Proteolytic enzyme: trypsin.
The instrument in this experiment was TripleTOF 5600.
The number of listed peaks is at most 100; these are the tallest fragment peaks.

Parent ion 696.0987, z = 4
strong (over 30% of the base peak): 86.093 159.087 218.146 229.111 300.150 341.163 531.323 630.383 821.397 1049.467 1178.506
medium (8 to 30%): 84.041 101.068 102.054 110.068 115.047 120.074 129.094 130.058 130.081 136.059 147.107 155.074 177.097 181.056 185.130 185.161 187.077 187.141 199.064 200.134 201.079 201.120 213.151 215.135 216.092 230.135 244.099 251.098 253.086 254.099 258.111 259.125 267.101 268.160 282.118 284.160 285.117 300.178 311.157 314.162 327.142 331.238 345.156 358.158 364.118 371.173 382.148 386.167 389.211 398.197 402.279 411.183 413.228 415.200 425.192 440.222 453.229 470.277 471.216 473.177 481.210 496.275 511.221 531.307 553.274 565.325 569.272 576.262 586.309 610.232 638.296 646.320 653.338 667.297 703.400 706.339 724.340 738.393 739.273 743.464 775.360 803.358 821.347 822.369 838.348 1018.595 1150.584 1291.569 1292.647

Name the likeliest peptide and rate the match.
- PGWVEHDPMEIWASQSSTLVEALAK (secure)

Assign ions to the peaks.
- 1178.506: b10
- 630.383: y6
- 218.146: y2
- 1049.467: b9
- 341.163: b3
- 821.347: b7
- 201.120: y2-NH3
- 402.279: y4
- 706.339: b6
- 803.358: b7-H2O
- 440.222: b4
- 331.238: y3
- 743.464: y7
- 569.272: b5
- 345.156: WAS internal
- 1291.569: b11
- 102.054: imm(E)
- 411.183: b7^2
- 531.307: y5
- 1018.595: y10
- 415.200: WVE internal

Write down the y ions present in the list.
y2, y3, y4, y5, y6, y7 and y10.

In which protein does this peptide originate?
Glycerol kinase (glpK, A6TFR2), residues 43 to 67.